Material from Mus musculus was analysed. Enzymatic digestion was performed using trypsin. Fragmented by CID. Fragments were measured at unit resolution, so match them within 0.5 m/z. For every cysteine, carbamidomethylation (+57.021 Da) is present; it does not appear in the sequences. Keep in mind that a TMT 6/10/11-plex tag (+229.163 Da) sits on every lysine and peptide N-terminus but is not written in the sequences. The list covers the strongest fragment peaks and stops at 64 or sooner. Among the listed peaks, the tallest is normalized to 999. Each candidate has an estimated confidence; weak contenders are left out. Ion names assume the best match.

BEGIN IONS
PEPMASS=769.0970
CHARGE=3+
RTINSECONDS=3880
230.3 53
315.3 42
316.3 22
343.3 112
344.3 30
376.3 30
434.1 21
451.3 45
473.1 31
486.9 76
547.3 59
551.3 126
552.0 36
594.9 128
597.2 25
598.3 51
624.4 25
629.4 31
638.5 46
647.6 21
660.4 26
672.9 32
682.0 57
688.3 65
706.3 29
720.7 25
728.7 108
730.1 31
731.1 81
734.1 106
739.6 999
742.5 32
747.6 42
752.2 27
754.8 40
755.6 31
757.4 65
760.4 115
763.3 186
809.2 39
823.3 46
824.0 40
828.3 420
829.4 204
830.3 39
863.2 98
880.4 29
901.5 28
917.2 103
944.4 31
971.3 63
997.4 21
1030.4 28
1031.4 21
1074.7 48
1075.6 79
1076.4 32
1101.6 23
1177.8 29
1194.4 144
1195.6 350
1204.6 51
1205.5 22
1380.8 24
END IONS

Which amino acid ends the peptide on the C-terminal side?
Arginine (R).

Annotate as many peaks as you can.
434.1	y4
547.3	y5 +L
660.4	y6 +I
828.3	y8 +PA
1204.6	y12
760.4	y15²⁺ +NAE
901.5	b4
451.3	b4²⁺
486.9	b5²⁺ +A
1101.6	b6 +E
551.3	b6²⁺
594.9	b7²⁺ +S
682.0	b9²⁺ +SS
739.6	b10²⁺ +D
823.3	b12²⁺ +PA
731.1	y7 or b10-NH3²⁺
763.3	precursor-H2O³⁺
829.4	y8 13C
1205.5	y12 13C

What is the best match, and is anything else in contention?
1. KLSNAESSSDPAILSTAR	near certain

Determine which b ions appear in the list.
b4, b5, b6, b7, b9, b10 and b12.

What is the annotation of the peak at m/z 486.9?
Peak m/z 486.9 -> b5²⁺: the first 5 residues (KLSNA), charge 2+.

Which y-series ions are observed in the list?
y4, y5, y6, y8, y12 and y15.

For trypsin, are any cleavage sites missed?
1 skipped, after K1.